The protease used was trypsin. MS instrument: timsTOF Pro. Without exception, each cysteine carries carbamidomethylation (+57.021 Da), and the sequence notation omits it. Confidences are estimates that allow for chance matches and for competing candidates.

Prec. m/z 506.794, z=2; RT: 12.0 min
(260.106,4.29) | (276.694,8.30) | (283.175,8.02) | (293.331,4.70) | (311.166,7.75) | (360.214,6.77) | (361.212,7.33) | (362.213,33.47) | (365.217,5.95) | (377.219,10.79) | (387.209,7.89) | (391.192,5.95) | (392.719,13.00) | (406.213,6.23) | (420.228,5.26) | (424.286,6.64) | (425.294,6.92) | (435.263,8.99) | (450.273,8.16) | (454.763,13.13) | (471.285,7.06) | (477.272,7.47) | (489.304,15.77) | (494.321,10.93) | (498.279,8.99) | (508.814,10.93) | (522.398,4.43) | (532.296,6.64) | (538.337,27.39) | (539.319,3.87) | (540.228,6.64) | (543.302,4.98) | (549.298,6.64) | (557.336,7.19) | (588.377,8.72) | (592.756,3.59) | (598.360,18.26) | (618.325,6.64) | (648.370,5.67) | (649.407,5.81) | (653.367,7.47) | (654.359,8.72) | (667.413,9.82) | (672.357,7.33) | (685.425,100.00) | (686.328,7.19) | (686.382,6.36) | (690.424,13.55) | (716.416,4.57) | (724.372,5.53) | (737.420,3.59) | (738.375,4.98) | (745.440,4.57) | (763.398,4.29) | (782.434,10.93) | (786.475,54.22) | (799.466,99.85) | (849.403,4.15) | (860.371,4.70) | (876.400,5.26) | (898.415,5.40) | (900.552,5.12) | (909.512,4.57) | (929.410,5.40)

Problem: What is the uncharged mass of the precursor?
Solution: Using (m/z − 1.00728) × 2, the mass is 1011.573 Da.

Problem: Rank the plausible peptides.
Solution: NVNPVKVDK
Posterior probability: 0.99
Other contenders: none found

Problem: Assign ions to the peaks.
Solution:
mz,ion
361.212,y3
489.304,y4
588.377,y5
685.425,y6
799.466,y7
471.285,y4-H2O
667.413,y6-H2O
782.434,y7-NH3
498.279,p-NH3(2+)
539.319,internal PVKVD

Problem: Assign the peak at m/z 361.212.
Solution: m/z 361.212 is assigned as y3, that is, the last 3 residues (VDK), charge 1+.

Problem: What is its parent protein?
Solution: Replicative DNA helicase (SAMN05444388_10320, A0A1M7E2D5), residues 6 to 14; the same sequence is also encoded elsewhere (other genes: 1).